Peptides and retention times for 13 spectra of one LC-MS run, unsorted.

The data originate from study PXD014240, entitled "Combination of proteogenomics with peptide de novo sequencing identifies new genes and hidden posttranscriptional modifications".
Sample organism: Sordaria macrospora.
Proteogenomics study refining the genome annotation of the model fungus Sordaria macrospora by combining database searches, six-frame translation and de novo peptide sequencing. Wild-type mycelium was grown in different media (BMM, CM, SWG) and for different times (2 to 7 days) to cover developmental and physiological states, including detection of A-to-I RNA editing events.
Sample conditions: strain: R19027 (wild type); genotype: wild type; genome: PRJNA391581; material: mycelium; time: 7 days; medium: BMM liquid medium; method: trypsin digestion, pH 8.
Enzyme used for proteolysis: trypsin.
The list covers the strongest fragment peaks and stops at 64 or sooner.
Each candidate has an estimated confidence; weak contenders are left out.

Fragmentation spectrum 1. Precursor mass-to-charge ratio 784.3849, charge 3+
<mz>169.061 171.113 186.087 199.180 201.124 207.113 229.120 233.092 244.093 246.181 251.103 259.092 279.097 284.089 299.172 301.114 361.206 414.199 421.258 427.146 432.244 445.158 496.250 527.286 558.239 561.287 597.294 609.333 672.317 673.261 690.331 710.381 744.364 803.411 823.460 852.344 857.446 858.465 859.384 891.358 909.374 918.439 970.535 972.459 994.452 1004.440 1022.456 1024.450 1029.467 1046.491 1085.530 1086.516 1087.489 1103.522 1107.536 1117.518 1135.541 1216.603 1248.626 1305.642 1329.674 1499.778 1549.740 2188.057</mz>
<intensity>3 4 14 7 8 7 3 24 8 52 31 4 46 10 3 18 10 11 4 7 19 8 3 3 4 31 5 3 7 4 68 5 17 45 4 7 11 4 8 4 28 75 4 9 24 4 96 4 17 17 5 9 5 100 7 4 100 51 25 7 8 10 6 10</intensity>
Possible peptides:
1. YDFTSTHGLILGQDIEEADVK, 99%
Assignments:
m/z 171.113: internal GL
m/z 186.087: internal GQ
m/z 201.124: internal DI-CO
m/z 229.120: internal DI
m/z 244.093: internal QD
m/z 246.181: y2
m/z 251.103: a2
m/z 259.092: internal EE
m/z 279.097: b2
m/z 299.172: internal LGQ
m/z 301.114: internal GQD
m/z 361.206: y3
m/z 414.199: internal LGQD
m/z 421.258: internal HGLI
m/z 432.244: y4
m/z 445.158: internal EEAD
m/z 561.287: y5
m/z 672.317: y6-H2O
m/z 690.331: y6
m/z 803.411: y7
m/z 852.344: b7
m/z 891.358: b8-H2O
m/z 909.374: b8
m/z 918.439: y8
m/z 1004.440: b9-H2O
m/z 1022.456: b9
m/z 1029.467: y9-NH3
m/z 1046.491: y9
m/z 1103.522: y10
m/z 1117.518: b10-H2O
m/z 1135.541: b10
m/z 1216.603: y11
m/z 1248.626: b11
m/z 1305.642: b12
m/z 1329.674: y12
m/z 1499.778: y14
m/z 2188.057: y20
Recorded at 67.2 min

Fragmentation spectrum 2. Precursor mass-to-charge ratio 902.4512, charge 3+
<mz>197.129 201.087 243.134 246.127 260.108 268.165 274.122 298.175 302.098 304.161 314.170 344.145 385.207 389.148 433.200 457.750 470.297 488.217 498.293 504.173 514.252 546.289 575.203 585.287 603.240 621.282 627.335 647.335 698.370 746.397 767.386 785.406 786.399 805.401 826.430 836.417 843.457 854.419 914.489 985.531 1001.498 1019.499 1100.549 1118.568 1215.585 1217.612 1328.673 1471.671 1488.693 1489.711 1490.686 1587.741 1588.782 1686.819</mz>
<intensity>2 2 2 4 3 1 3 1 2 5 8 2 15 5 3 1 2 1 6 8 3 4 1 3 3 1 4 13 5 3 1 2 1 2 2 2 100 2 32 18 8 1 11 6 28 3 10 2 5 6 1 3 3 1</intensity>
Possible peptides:
1. ALEAIEASSFVVC(+57.02)LDDAAPVTLEER, 99%
Assignments:
m/z 197.129: internal PV
m/z 201.087: internal EA
m/z 243.134: internal LE
m/z 246.127: internal C(+57.02)L-CO
m/z 260.108: internal VC(+57.02)
m/z 268.165: internal APV
m/z 274.122: internal C(+57.02)L
m/z 298.175: internal PVT
m/z 302.098: internal DDA
m/z 304.161: y2
m/z 314.170: b3
m/z 344.145: internal LDD
m/z 385.207: b4
m/z 389.148: internal C(+57.02)LD
m/z 433.200: y3
m/z 457.750: y8²⁺
m/z 470.297: a5
m/z 488.217: internal VC(+57.02)LD
m/z 498.293: b5
m/z 504.173: internal C(+57.02)LDD
m/z 546.289: y4
m/z 627.335: b6
m/z 647.335: y5
m/z 698.370: b7
m/z 746.397: y6
m/z 767.386: b8-H2O
m/z 785.406: b8
m/z 826.430: y7-NH3
m/z 843.457: y7
m/z 854.419: b9-H2O
m/z 914.489: y8
m/z 985.531: y9
m/z 1001.498: b10-H2O
m/z 1019.499: b10
m/z 1100.549: y10
m/z 1118.568: b11
m/z 1215.585: y11
m/z 1328.673: y12
m/z 1471.671: y13-NH3
m/z 1488.693: y13
m/z 1587.741: y14
m/z 1686.819: y15
Recorded at 95.9 min

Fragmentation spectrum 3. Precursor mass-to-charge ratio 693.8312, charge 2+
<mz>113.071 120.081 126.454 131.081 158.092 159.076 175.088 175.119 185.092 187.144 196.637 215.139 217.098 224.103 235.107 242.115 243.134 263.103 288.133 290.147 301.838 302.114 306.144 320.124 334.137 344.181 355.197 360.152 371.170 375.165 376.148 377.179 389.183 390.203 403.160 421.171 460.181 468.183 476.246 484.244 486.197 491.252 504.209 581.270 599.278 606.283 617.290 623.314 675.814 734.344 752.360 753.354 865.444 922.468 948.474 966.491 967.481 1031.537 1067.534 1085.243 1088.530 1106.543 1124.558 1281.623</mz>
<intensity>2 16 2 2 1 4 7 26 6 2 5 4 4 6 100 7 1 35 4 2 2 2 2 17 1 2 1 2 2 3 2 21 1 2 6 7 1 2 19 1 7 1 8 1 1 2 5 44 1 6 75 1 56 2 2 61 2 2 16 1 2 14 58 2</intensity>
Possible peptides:
1. DFGTTLEFVSDR, 99%
Assignments:
m/z 120.081: imm. F
m/z 131.081: internal GT-CO
m/z 158.092: y1-NH3
m/z 159.076: internal GT
m/z 175.119: y1
m/z 187.144: internal TL-CO
m/z 215.139: internal TL
m/z 235.107: a2
m/z 243.134: internal LE
m/z 263.103: b2
m/z 288.133: internal FGT-H2O
m/z 290.147: y2
m/z 302.114: b3-H2O
m/z 306.144: internal FGT
m/z 320.124: b3
m/z 344.181: internal TLE
m/z 360.152: y3-NH3
m/z 377.179: y3
m/z 390.203: internal LEF
m/z 403.160: b4-H2O
m/z 421.171: b4
m/z 476.246: y4
m/z 491.252: internal TLEF
m/z 504.209: b5-H2O
m/z 606.283: y5-NH3
m/z 617.290: b6-H2O
m/z 623.314: y5
m/z 734.344: y6-H2O
m/z 752.360: y6
m/z 865.444: y7
m/z 948.474: y8-H2O
m/z 966.491: y8
m/z 1067.534: y9
m/z 1106.543: y10-H2O
m/z 1124.558: y10
Recorded at 69.6 min

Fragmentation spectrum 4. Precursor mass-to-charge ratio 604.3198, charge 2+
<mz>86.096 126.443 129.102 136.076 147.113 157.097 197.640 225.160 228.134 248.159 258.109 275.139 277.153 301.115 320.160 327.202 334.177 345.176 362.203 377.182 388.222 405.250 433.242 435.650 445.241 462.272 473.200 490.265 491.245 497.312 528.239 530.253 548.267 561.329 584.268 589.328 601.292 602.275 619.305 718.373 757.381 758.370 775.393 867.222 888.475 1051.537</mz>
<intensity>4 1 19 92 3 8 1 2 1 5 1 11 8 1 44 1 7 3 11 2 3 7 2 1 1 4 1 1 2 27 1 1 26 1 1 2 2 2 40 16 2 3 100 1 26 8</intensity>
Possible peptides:
1. GVYLGVAGENTK, 99%
Assignments:
m/z 86.096: imm. L/I
m/z 129.102: a2
m/z 136.076: imm. Y
m/z 147.113: y1
m/z 157.097: b2
m/z 228.134: internal GVA
m/z 248.159: y2
m/z 258.109: internal AGE
m/z 277.153: internal YL
m/z 301.115: internal GEN
m/z 320.160: b3
m/z 334.177: internal YLG
m/z 345.176: y3-NH3
m/z 362.203: y3
m/z 405.250: a4
m/z 433.242: b4
m/z 462.272: a5
m/z 490.265: b5
m/z 491.245: y4
m/z 530.253: y5-H2O
m/z 548.267: y5
m/z 589.328: b6
m/z 601.292: y6-H2O
m/z 602.275: y6-NH3
m/z 619.305: y6
m/z 718.373: y7
m/z 757.381: y8-H2O
m/z 758.370: y8-NH3
m/z 775.393: y8
m/z 888.475: y9
m/z 1051.537: y10
Recorded at 31.1 min

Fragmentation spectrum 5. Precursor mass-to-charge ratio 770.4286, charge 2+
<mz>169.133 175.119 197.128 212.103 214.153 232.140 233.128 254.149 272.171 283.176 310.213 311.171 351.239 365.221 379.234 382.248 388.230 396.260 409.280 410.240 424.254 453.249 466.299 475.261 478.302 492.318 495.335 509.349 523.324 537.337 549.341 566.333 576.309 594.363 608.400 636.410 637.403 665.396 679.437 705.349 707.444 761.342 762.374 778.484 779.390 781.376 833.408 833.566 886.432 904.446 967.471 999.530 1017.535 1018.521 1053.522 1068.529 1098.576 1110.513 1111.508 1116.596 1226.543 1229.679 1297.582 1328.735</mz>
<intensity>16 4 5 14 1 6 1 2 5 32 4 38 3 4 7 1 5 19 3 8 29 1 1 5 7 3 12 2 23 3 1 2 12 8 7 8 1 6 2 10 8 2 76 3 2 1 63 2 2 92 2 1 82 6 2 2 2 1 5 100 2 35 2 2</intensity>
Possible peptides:
1. GGPVIVLAAGETSGVGR, 99%
Assignments:
m/z 169.133: internal PV-CO
m/z 175.119: y1
m/z 197.128: internal PV
m/z 212.103: b3
m/z 232.140: y2
m/z 254.149: internal GPV
m/z 283.176: a4
m/z 310.213: internal PVI
m/z 311.171: b4
m/z 388.230: y4
m/z 396.260: a5
m/z 409.280: internal PVIV
m/z 424.254: b5
m/z 475.261: y5
m/z 523.324: b6
m/z 576.309: y6
m/z 636.410: b7
m/z 705.349: y7
m/z 707.444: b8
m/z 762.374: y8
m/z 778.484: b9
m/z 833.408: y9
m/z 886.432: y10-H2O
m/z 904.446: y10
m/z 1017.535: y11
m/z 1116.596: y12
m/z 1229.679: y13
Recorded at 54.9 min

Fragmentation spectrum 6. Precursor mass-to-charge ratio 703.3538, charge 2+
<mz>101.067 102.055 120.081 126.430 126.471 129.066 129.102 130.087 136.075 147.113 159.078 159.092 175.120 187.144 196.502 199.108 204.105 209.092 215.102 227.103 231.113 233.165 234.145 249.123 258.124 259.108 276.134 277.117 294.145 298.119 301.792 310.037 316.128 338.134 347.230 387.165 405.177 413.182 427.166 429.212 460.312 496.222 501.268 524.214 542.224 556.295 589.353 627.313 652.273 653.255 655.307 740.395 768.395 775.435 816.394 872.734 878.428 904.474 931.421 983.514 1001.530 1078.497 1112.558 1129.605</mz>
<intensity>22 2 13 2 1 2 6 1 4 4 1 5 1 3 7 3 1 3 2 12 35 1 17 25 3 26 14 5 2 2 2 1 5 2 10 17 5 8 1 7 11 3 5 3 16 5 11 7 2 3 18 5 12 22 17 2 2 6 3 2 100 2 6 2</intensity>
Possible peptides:
1. EFQPEWELLSK, 99%
Assignments:
m/z 102.055: a1
m/z 120.081: imm. F
m/z 129.102: y1-H2O
m/z 130.087: y1-NH3
m/z 147.113: y1
m/z 159.092: imm. W
m/z 199.108: internal PE-CO
m/z 209.092: internal PE-H2O
m/z 227.103: internal PE
m/z 234.145: y2
m/z 249.123: a2
m/z 259.108: b2-H2O
m/z 276.134: internal FQ
m/z 277.117: b2
m/z 298.119: internal EW-H2O
m/z 316.128: internal EW
m/z 347.230: y3
m/z 387.165: b3-H2O
m/z 405.177: b3
m/z 413.182: internal PEW
m/z 429.212: internal WEL
m/z 460.312: y4
m/z 501.268: y8²⁺
m/z 542.224: internal PEWE
m/z 556.295: y9-H2O²⁺
m/z 589.353: y5
m/z 655.307: internal PEWEL
m/z 768.395: internal PEWELL
m/z 775.435: y6
m/z 904.474: y7
m/z 983.514: y8-H2O
m/z 1001.530: y8
m/z 1112.558: y9-NH3
m/z 1129.605: y9
Recorded at 67.9 min

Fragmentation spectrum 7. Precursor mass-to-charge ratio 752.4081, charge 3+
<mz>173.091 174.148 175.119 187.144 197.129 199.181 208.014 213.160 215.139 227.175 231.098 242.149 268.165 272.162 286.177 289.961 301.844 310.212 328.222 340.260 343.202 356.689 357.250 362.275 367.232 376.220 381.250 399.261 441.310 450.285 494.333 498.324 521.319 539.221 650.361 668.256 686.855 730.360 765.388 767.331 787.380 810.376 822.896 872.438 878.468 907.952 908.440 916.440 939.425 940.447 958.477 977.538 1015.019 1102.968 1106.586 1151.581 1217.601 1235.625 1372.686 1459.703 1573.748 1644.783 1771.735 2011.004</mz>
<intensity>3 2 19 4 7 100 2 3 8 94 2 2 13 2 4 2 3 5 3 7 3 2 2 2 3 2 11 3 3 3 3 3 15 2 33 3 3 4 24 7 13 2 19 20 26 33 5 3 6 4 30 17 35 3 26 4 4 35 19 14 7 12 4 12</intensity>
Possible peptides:
1. LLLTAVANSHEEVIDEAFKR, 99%
Assignments:
m/z 173.091: internal TA
m/z 175.119: y1
m/z 187.144: internal LT-CO
m/z 197.129: internal LT-H2O
m/z 199.181: a2
m/z 213.160: internal VI
m/z 215.139: internal LT
m/z 227.175: b2
m/z 242.149: internal AVA
m/z 268.165: internal LTA-H2O
m/z 272.162: internal TAV
m/z 286.177: internal LTA
m/z 310.212: internal LLT-H2O
m/z 328.222: internal LLT
m/z 340.260: b3
m/z 399.261: internal LLTA
m/z 441.310: b4
m/z 450.285: y3
m/z 494.333: b5-H2O
m/z 521.319: y4
m/z 650.361: y5
m/z 686.855: y11²⁺
m/z 730.360: y12²⁺
m/z 765.388: y6
m/z 787.380: y13²⁺
m/z 822.896: y14²⁺
m/z 872.438: y15²⁺
m/z 878.468: y7
m/z 907.952: y16²⁺
m/z 958.477: y17²⁺
m/z 977.538: y8
m/z 1015.019: y18²⁺
m/z 1106.586: y9
m/z 1217.601: y10-H2O
m/z 1235.625: y10
m/z 1372.686: y11
m/z 1459.703: y12
m/z 1573.748: y13
m/z 1644.783: y14
m/z 2011.004: y18-H2O
Recorded at 59.6 min

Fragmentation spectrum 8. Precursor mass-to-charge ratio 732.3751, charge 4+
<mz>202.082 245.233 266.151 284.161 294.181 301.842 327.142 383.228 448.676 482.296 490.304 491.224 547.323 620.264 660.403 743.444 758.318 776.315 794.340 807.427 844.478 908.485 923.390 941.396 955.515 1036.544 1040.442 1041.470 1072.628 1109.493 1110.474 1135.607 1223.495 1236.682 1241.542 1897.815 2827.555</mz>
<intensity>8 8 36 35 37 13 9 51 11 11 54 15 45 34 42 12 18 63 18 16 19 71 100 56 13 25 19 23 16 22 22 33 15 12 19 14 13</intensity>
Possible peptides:
1. (-17.03)-QLHEESSFVSNPAPSVVVQTM(+15.99)LGPVFK, 99%
Assignments:
m/z 202.082: internal SN
m/z 266.151: internal PAP
m/z 284.161: internal PSV
m/z 294.181: y2
m/z 383.228: internal PSVV
m/z 482.296: internal PSVVV
m/z 490.304: y4
m/z 491.224: b4
m/z 547.323: y5
m/z 620.264: b5
m/z 660.403: y6
m/z 743.444: y7-CH4SO
m/z 776.315: b7-H2O
m/z 794.340: b7
m/z 807.427: y7
m/z 908.485: y8
m/z 923.390: b8-H2O
m/z 941.396: b8
m/z 1036.544: y9
m/z 1109.493: b10-H2O
m/z 1110.474: b10-NH3
m/z 1135.607: y10
m/z 1241.542: b11
Recorded at 102.0 min

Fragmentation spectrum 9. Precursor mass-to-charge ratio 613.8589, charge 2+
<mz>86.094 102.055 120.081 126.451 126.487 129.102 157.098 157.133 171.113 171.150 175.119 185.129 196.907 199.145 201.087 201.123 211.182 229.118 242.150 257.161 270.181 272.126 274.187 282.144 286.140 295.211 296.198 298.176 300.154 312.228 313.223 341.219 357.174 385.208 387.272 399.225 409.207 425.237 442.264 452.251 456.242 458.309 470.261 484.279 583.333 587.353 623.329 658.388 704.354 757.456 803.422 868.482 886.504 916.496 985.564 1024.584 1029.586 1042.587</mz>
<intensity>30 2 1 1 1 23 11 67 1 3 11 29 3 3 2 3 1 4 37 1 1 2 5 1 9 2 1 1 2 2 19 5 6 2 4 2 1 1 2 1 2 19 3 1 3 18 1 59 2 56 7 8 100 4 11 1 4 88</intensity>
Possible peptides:
1. AIGVEVAEALVR, 99%
Assignments:
m/z 86.094: imm. L/I
m/z 102.055: imm. E
m/z 129.102: internal GV-CO
m/z 157.098: internal GV
m/z 157.133: a2
m/z 171.113: internal IG
m/z 175.119: y1
m/z 185.129: b2
m/z 201.087: internal AE
m/z 201.123: internal VE-CO
m/z 229.118: internal VE
m/z 242.150: b3
m/z 257.161: y2-NH3
m/z 270.181: internal IGV
m/z 272.126: internal AEA
m/z 274.187: y2
m/z 282.144: internal EVA-H2O
m/z 286.140: internal GVE
m/z 300.154: internal EVA
m/z 313.223: a4
m/z 341.219: b4
m/z 385.208: internal GVEV
m/z 387.272: y3
m/z 399.225: internal IGVE
m/z 442.264: a5
m/z 452.251: b5-H2O
m/z 458.309: y4
m/z 470.261: b5
m/z 484.279: y9-H2O²⁺
m/z 587.353: y5
m/z 658.388: y6
m/z 757.456: y7
m/z 868.482: y8-H2O
m/z 886.504: y8
m/z 985.564: y9
m/z 1024.584: y10-H2O
m/z 1042.587: y10
Recorded at 64.4 min

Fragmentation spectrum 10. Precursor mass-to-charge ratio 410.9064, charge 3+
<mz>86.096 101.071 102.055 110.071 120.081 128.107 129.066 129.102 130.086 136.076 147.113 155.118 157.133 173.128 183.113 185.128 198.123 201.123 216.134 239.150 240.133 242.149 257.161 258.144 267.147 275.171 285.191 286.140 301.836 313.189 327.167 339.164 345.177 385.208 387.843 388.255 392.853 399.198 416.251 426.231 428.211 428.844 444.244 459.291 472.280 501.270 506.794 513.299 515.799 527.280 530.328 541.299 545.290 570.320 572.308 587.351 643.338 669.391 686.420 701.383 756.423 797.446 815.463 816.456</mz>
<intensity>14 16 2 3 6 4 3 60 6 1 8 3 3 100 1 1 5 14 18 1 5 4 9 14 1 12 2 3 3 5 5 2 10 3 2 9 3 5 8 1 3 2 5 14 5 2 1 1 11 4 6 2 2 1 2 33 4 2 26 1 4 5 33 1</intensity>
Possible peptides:
1. TVSKEVGAAIQK, 99%
Assignments:
m/z 86.096: imm. L/I
m/z 101.071: imm. Q
m/z 102.055: imm. E
m/z 129.066: internal GA
m/z 129.102: y1-H2O
m/z 130.086: y1-NH3
m/z 147.113: y1
m/z 157.133: internal AI-CO
m/z 173.128: a2
m/z 183.113: b2-H2O
m/z 185.128: internal AI
m/z 198.123: internal SK-H2O
m/z 201.123: b2
m/z 216.134: internal SK
m/z 242.149: internal IQ
m/z 257.161: y2-H2O
m/z 258.144: y2-NH3
m/z 275.171: y2
m/z 286.140: internal EVG
m/z 313.189: internal AIQ
m/z 327.167: internal SKE-H2O
m/z 345.177: internal SKE
m/z 388.255: y3
m/z 416.251: b4
m/z 444.244: internal VSKE
m/z 459.291: y4
m/z 472.280: y9²⁺
m/z 506.794: y10-H2O²⁺
m/z 513.299: y5-NH3
m/z 515.799: y10²⁺
m/z 527.280: b5-H2O
m/z 530.328: y5
m/z 545.290: b5
m/z 570.320: y6-NH3
m/z 587.351: y6
m/z 669.391: y7-NH3
m/z 686.420: y7
m/z 701.383: b7
m/z 797.446: y8-H2O
m/z 815.463: y8
Recorded at 10.6 min

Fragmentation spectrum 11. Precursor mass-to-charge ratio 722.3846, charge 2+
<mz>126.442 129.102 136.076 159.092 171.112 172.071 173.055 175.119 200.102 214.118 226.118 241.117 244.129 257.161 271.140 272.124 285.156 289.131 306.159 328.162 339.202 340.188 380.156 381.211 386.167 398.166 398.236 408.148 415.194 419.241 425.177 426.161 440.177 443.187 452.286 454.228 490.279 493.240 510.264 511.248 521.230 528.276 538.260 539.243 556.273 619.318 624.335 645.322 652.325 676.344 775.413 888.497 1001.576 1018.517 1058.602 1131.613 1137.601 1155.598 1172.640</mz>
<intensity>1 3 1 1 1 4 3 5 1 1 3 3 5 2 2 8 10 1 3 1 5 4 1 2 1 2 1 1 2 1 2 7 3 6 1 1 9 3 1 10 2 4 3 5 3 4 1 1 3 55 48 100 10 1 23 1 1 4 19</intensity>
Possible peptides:
1. DGVNGILVGEAIMR, 99%
Assignments:
m/z 171.112: internal GI
m/z 172.071: internal NG
m/z 173.055: b2
m/z 175.119: y1
m/z 214.118: internal VN
m/z 244.129: a3
m/z 271.140: internal GVN
m/z 272.124: b3
m/z 285.156: internal NGI
m/z 289.131: y2-NH3
m/z 306.159: y2
m/z 328.162: internal GVNG
m/z 386.167: b4
m/z 398.236: internal NGIL
m/z 415.194: a5
m/z 419.241: y3
m/z 425.177: b5-H2O
m/z 426.161: b5-NH3
m/z 443.187: b5
m/z 490.279: y4
m/z 528.276: a6
m/z 538.260: b6-H2O
m/z 539.243: b6-NH3
m/z 556.273: b6
m/z 619.318: y5
m/z 652.325: b7-NH3
m/z 676.344: y6
m/z 775.413: y7
m/z 888.497: y8
m/z 1001.576: y9
m/z 1058.602: y10
m/z 1172.640: y11
Recorded at 74.1 min

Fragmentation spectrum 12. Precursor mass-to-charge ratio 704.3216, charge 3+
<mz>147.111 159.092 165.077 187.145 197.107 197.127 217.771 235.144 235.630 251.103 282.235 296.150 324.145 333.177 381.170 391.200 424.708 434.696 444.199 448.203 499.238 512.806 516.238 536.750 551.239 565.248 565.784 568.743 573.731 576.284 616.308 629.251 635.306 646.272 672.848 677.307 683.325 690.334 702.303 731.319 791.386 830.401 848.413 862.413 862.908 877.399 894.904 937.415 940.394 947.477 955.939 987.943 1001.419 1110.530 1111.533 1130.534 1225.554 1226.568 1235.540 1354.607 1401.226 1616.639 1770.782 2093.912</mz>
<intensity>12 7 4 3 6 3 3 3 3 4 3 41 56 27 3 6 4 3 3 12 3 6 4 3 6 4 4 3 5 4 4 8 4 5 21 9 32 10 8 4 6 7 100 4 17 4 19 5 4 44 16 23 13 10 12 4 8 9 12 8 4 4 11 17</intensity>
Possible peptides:
1. HWGTM(+15.99)KEDYVGTNKDGEK, 99%
Assignments:
m/z 147.111: y1
m/z 159.092: imm. W
m/z 296.150: a2
m/z 324.145: b2
m/z 333.177: y3
m/z 381.170: b3
m/z 424.708: y8²⁺
m/z 434.696: b7-H2O²⁺
m/z 448.203: y4
m/z 565.248: b5-CH4SO
m/z 573.731: b9-H2O²⁺
m/z 629.251: b5
m/z 690.334: y6
m/z 702.303: b12-H2O²⁺
m/z 791.386: y7
m/z 830.401: y8-H2O
m/z 848.413: y8
m/z 937.415: b8-CH4SO
m/z 947.477: y9
m/z 1001.419: b8
m/z 1110.530: y10
m/z 1111.533: y10 13C
m/z 1225.554: y11
m/z 1226.568: y11 13C
m/z 1354.607: y12
m/z 1770.782: y16-NH3
Recorded at 10.1 min

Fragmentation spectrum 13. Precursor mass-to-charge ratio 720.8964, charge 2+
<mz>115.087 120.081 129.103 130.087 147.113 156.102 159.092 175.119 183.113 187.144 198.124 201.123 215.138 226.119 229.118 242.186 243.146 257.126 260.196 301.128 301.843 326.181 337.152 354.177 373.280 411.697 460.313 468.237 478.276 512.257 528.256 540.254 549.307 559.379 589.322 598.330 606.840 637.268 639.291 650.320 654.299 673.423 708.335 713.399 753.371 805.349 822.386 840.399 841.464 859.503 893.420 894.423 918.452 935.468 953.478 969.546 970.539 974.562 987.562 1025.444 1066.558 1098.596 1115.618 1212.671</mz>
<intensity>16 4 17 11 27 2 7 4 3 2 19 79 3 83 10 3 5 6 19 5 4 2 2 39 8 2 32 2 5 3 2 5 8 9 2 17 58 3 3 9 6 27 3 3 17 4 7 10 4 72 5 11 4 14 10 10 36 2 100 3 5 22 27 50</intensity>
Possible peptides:
1. DIPQQWNVSLLK, 99%
Assignments:
m/z 129.103: y1-H2O
m/z 130.087: y1-NH3
m/z 147.113: y1
m/z 159.092: imm. W
m/z 198.124: internal PQ-CO
m/z 201.123: a2
m/z 226.119: internal PQ
m/z 229.118: b2
m/z 242.186: y2-H2O
m/z 257.126: internal QQ
m/z 260.196: y2
m/z 301.128: internal WN
m/z 354.177: internal PQQ
m/z 373.280: y3
m/z 460.313: y4
m/z 528.256: internal QWNV
m/z 540.254: internal PQQW
m/z 549.307: y9-H2O²⁺
m/z 559.379: y5
m/z 598.330: y10-NH3²⁺
m/z 606.840: y10²⁺
m/z 654.299: internal PQQWN
m/z 673.423: y6
m/z 753.371: internal PQQWNV
m/z 859.503: y7
m/z 969.546: y8-H2O
m/z 970.539: y8-NH3
m/z 987.562: y8
m/z 1098.596: y9-NH3
m/z 1115.618: y9
m/z 1212.671: y10
Recorded at 73.3 min